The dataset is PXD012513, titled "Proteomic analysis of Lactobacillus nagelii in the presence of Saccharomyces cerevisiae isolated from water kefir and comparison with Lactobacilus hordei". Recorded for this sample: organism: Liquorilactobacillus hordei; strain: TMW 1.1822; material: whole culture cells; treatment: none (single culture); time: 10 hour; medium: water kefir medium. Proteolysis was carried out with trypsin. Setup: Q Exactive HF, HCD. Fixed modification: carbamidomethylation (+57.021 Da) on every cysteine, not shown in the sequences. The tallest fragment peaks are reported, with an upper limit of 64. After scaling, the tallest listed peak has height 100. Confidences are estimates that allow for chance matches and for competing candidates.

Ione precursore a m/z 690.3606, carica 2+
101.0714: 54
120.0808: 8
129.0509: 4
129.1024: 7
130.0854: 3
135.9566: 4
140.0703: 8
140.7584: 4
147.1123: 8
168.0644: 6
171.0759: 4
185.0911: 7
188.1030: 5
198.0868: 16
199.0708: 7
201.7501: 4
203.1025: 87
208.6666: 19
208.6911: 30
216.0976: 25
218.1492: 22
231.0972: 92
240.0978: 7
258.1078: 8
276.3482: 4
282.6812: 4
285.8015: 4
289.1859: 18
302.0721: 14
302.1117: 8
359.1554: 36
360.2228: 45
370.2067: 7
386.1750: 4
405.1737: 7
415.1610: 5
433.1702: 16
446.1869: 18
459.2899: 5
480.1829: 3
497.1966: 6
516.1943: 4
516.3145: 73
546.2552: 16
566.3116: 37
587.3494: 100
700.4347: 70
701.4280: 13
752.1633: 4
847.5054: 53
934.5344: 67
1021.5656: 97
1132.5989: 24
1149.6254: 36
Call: TEQSSFLAGVAAAK
Chance of being right: 0.99
Alternatives: -
Modifications: none | Molecular formula: C60H98N16O21 | Error: -1.9 ppm | Intensity explained: 83% | Bond coverage: 12 of 13 | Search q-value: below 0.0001 | Species: Liquorilactobacillus hordei | Residues whose order the peaks leave open: T1-E2
Peak annotations:
101.0714: 54 = imm. Q
120.0808: 8 = imm. F
129.0509: 4 = ?
129.1024: 7 = y1-H2O
130.0854: 3 = y1-NH3
135.9566: 4 = ?
140.0703: 8 = ?
140.7584: 4 = ?
147.1123: 8 = y1
168.0644: 6 = ?
171.0759: 4 = ?
185.0911: 7 = ?
188.1030: 5 = internal QS-CO
198.0868: 16 = internal QS-H2O
199.0708: 7 = ?
201.7501: 4 = ?
203.1025: 87 = a2
208.6666: 19 = ?
208.6911: 30 = ?
216.0976: 25 = internal QS
218.1492: 22 = y2
231.0972: 92 = b2
240.0978: 7 = internal EQ-H2O
258.1078: 8 = internal EQ
276.3482: 4 = ?
282.6812: 4 = ?
285.8015: 4 = ?
289.1859: 18 = y3
302.0721: 14 = ?
302.1117: 8 = ?
359.1554: 36 = b3
360.2228: 45 = y4
370.2067: 7 = ?
386.1750: 4 = ?
405.1737: 7 = ?
415.1610: 5 = ?
433.1702: 16 = ?
446.1869: 18 = b4
459.2899: 5 = y5
480.1829: 3 = ?
497.1966: 6 = ?
516.1943: 4 = b5-NH3
516.3145: 73 = y6
546.2552: 16 = ?
566.3116: 37 = y12-H2O++
587.3494: 100 = y7
700.4347: 70 = y8
701.4280: 13 = ?
752.1633: 4 = ?
847.5054: 53 = y9
934.5344: 67 = y10
1021.5656: 97 = y11
1132.5989: 24 = y12-NH3
1149.6254: 36 = y12